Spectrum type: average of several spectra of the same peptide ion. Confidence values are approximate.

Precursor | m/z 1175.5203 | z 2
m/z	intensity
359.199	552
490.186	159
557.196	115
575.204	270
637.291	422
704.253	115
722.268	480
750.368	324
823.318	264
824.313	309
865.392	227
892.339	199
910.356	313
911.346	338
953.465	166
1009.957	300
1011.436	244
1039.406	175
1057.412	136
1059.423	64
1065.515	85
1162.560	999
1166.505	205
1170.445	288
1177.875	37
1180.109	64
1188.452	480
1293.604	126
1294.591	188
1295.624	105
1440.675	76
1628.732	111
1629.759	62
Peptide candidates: {"ESDWGFTSFMPLSDLYDPSR": 0.99}
PTMs: none | Molecular formula: C106H148N24O35S | Monoisotopic mass: 2349.0260 Da | Explained intensity: 86%
Ions assigned: 359.20 y3 | 557.20 b5-H2O | 575.20 b5 | 637.29 y5 | 704.25 b6-H2O | 722.27 b6 | 750.37 y6 | 823.32 b7 | 865.39 y7 | 892.34 b8-H2O | 910.36 b8 | 911.35 b8 iso1 | 1009.96 y17^2 | 1039.41 b9-H2O | 1057.41 b9 | 1065.52 y9 | 1162.56 y10 | 1166.51 parent-H2O^2 | 1170.45 b10-H2O | 1188.45 b10 | 1293.60 y11 | 1294.59 y11 iso1 | 1440.68 y12 | 1628.73 y14 | 1629.76 y14 iso1

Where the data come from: Taxon: Zea mays. Fragmented by CID.